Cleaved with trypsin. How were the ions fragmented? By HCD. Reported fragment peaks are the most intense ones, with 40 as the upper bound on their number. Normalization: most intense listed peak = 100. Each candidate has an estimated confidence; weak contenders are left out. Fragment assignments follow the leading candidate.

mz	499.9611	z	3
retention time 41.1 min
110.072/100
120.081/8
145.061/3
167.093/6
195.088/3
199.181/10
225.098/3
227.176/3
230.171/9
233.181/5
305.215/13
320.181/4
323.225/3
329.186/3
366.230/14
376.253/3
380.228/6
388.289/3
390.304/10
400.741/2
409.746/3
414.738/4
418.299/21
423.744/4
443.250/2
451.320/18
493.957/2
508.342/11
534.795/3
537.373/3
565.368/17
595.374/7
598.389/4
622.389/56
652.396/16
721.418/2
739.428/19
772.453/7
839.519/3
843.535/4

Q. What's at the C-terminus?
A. Lysine [K].

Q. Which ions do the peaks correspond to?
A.
m/z 451.320: y1
m/z 508.342: y2
m/z 595.374: y3
m/z 652.396: y4
m/z 739.428: y5
m/z 418.299: b1
m/z 565.368: b2
m/z 622.389: b3
m/z 380.228: b4^2
m/z 423.744: b5^2
m/z 721.418: y5-18
m/z 414.738: b5-18^2
m/z 443.250: b6-18^2
m/z 390.304: a1
m/z 537.373: a2
m/z 493.957: precursor-18^3
m/z 145.061: int(SG)
m/z 167.093: int(GH-28)
m/z 195.088: int(GH)
m/z 225.098: int(HS)
m/z 110.072: imm. H
m/z 120.081: imm. F
m/z 305.215: whole tag

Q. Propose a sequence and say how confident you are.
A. (tmtpro)-LFGHSGSGK(tmtpro)
Conf.: 99%

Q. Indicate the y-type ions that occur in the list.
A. y1, y2, y3, y4 and y5.

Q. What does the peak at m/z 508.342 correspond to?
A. Assignment for m/z 508.342: y2, i.e. the last 2 residues (GK), charge 1+.

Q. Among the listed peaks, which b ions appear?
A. b1, b2, b3, b4 and b5.

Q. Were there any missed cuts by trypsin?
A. No.